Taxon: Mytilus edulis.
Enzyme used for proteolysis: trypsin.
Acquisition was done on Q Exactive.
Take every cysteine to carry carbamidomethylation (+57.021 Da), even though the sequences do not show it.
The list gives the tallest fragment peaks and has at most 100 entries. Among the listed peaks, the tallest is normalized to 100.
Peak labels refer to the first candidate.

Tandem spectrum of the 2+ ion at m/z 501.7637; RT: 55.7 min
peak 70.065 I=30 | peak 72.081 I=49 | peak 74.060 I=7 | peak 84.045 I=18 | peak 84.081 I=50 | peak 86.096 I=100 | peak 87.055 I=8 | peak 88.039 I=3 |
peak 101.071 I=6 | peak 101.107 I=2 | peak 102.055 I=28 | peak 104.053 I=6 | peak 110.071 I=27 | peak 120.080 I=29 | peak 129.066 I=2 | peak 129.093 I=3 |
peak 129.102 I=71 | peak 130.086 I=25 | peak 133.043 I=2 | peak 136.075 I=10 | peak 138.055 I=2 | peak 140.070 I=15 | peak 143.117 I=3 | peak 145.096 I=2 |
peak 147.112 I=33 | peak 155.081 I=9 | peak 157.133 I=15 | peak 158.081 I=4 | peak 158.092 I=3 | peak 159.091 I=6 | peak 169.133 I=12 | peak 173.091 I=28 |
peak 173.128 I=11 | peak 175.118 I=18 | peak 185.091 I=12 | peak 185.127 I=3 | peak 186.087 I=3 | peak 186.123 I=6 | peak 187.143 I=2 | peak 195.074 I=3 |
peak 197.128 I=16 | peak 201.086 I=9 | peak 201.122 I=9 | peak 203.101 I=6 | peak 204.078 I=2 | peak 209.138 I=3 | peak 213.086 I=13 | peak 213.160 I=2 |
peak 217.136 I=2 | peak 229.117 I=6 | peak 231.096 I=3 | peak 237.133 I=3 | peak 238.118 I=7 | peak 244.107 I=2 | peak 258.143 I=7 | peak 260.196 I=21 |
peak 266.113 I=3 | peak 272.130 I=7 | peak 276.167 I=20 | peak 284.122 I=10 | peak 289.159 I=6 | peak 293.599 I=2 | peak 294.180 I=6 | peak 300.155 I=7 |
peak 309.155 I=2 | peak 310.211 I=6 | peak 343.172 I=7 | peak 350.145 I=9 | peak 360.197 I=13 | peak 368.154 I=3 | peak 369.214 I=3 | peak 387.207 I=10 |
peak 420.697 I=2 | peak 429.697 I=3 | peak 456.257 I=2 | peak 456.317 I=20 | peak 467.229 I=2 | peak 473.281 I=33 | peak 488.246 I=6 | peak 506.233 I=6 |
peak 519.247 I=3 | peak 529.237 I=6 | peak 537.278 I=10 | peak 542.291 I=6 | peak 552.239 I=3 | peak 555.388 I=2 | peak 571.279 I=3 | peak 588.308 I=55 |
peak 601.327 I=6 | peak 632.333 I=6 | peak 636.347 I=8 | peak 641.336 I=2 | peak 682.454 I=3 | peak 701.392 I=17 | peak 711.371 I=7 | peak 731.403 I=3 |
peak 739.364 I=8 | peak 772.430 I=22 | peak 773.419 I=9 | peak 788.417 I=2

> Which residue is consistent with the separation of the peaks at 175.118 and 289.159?
gap=114.041; residue=asparagine (N); residue mass=114.043

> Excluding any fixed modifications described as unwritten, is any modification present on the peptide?
No, there is none to report.

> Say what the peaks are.
y1 +R	175.118
y2 +N	289.159
y3 +A	360.197
y4 +L	473.281
y5 +D	588.308
y6 +I	701.392
y7 +A	772.430
b2 +ET	231.096
y1-NH3	158.092
y3-NH3	343.172
y4-NH3	456.257
y5-NH3	571.279
b2-H2O	213.086
b3-H2O	284.122
a1	102.055
a2	203.101
internal AID	300.155
Imm-T	74.060
Imm-E-H2O	84.045
Imm-L/I	86.096
Imm-N	87.055
Imm-D	88.039

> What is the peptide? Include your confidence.
1. ETAIDLANR (0.99)